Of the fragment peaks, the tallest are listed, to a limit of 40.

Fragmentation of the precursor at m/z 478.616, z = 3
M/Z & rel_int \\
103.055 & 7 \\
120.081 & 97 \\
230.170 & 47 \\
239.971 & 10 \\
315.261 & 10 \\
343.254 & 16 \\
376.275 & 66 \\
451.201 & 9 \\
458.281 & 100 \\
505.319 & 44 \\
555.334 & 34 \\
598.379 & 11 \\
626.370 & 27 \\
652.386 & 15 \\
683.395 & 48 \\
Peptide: [TMT6plex]-LDPAGVFEK[TMT6plex], probability 99%
Molecular formula: C61[13C]8H110N12[15N]2O18 | Intensity explained: 95% | Cleavages seen: 8 of 8 | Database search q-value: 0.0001 | Observed mass: 1432.826 Da
Peaks accounted for:
- 376.275: y1
- 505.319: y2
- 652.386: y3
- 343.254: b1
- 458.281: b2
- 555.334: b3
- 626.370: b4
- 683.395: b5
- 315.261: a1
- 598.379: a4
- 120.081: immonium F
- 230.170: tag ion

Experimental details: In terms of species, the sample is from Danio rerio. The sample: material: liver; time: 21 days exposure. Proteolysis: trypsin. Note that the instrument was Q Exactive.